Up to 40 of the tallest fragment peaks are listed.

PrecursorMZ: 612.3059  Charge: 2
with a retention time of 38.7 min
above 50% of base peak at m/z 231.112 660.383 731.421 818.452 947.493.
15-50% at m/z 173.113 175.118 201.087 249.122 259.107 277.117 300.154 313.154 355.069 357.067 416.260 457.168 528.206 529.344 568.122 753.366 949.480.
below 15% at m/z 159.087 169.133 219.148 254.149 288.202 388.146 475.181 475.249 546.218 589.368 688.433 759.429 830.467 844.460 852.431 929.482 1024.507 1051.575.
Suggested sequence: EFESAMLQLR - very high, 99%
Monoisotopic mass: 1222.6016 Da
Precursor mass error: -3.6 ppm
Intensity explained: 57%
Order not shown by the fragments: E1-F2
Peak assignments: 175.118 y1, 249.122 a2, 259.107 b2-H2O, 277.117 b2, 288.202 y2, 388.146 b3-H2O, 416.260 y3, 475.181 b4-H2O, 529.344 y4, 546.218 b5-H2O, 660.383 y5, 731.421 y6, 818.452 y7, 929.482 y8-H2O, 947.493 y8

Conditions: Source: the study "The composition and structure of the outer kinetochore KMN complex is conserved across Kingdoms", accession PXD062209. Organism of origin: Arabidopsis thaliana. Experimental condition: material: cell suspension culture; extract: GSrhino affinity purification, on-bead digest. Digest: trypsin. The data come from Q Exactive.